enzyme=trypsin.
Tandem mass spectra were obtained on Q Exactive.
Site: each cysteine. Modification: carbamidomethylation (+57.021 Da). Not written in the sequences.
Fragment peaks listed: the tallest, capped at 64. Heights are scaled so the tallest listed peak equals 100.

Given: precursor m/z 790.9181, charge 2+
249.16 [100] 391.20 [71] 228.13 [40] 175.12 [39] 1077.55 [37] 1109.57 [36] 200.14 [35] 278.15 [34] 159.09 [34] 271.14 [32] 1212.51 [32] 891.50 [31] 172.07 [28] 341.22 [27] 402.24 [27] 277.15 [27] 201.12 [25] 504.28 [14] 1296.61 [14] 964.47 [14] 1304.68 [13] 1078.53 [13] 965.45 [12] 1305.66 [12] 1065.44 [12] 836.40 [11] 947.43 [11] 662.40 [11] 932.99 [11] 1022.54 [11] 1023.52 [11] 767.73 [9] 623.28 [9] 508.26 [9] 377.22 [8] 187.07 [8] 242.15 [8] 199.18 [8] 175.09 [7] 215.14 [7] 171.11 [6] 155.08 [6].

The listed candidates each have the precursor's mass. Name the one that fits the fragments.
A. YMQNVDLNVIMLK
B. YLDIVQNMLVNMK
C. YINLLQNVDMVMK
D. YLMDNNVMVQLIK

C
How many b and y ions does each candidate match? 0 for A, 3 for B, 11 for C and 2 for D.

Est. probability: 90%
Peak labels:
ion	m/z
y2 +MK	278.15
y3 +V	377.22
y4 +M	508.26
y5 +D	623.28
y7 +NV	836.40
y8 +Q	964.47
y9 +L	1077.55
y11 +NL	1304.68
b2 +YI	277.15
b3 +N	391.20
b4 +L	504.28
y8-NH3	947.43
a2	249.16
int(INL)	341.22